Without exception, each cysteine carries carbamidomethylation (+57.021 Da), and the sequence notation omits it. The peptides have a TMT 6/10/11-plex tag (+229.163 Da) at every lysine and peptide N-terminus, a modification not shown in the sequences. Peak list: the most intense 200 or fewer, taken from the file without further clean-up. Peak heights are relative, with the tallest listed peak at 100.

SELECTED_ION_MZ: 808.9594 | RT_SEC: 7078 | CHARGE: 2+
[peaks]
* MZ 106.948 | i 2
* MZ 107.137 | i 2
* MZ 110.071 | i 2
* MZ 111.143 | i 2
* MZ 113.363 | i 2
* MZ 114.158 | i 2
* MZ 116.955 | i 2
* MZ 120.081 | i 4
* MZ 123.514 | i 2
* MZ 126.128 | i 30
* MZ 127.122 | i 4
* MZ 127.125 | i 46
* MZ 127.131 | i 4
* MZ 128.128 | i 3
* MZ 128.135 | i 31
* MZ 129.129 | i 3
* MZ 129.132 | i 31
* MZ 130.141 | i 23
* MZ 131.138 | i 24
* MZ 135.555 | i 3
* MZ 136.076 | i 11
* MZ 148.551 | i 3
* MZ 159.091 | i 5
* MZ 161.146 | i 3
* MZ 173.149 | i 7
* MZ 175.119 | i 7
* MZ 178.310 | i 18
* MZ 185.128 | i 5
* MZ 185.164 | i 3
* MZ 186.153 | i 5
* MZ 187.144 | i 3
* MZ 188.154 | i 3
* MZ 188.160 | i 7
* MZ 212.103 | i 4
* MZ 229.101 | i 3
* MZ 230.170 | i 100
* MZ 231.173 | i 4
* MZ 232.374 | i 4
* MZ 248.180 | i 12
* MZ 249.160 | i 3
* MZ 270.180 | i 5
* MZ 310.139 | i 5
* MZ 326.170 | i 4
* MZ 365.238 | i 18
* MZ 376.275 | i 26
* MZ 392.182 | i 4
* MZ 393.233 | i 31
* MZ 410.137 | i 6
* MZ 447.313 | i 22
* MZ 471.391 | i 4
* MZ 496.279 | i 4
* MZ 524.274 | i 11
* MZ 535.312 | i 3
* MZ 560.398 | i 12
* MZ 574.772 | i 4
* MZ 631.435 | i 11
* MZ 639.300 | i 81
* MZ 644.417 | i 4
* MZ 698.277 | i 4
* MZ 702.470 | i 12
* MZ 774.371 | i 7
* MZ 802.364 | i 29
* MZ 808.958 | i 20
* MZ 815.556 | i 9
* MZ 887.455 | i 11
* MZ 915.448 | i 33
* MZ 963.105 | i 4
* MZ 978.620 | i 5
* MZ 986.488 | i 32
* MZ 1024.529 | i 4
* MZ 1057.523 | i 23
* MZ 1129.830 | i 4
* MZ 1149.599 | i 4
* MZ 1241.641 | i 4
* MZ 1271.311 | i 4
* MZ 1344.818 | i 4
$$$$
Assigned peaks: tag ion = 230.170, b3 = 639.300, tag reporter = 127.125, b5 = 915.448, b6 = 986.488, tag reporter = 129.132, tag reporter = 128.135, b1 = 393.233, tag reporter = 126.128, b4 = 802.364, y1 = 376.275, tag reporter = 131.138, tag reporter = 130.141, b7 = 1057.523, y2 = 447.313, prec²⁺ = 808.958, a1 = 365.238, y3 = 560.398, y5 = 702.470, y4 = 631.435, imm Y = 136.076, b2 = 524.274, a5 = 887.455, y6 = 815.556, a4 = 774.371, MDY internal = 410.137, y7 = 978.620, LA internal = 185.128, tag ion isotope = 231.173, DYL internal = 392.182, b9 = 1241.641, tag reporter = 127.131, tag reporter = 127.122, a2 = 496.279, tag reporter = 129.129, tag reporter = 128.128
Likeliest peptide: YMDYLAALAK
Estimated confidence: 0.99
Modified residues: only the fixed ones
Chemical formula: C70[13C]8H123N13[15N]2O19S
Precursor error: -0.4 ppm
Intensity explained: 81%
Bonds covered: 9 of 9
Observed mass: 1615.904 Da
Cleavage: one end was not made by the enzyme
Order not shown by the fragments: none

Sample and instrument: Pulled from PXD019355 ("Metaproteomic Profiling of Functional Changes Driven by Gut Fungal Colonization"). This sample is of Mus musculus origin. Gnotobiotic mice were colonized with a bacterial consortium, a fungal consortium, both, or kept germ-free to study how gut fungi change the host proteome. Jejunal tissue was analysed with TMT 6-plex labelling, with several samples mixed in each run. Sample details: material: jejunal tissue. The proteins had been digested by trypsin. Instrument = Orbitrap Fusion Lumos; fragmentation = HCD.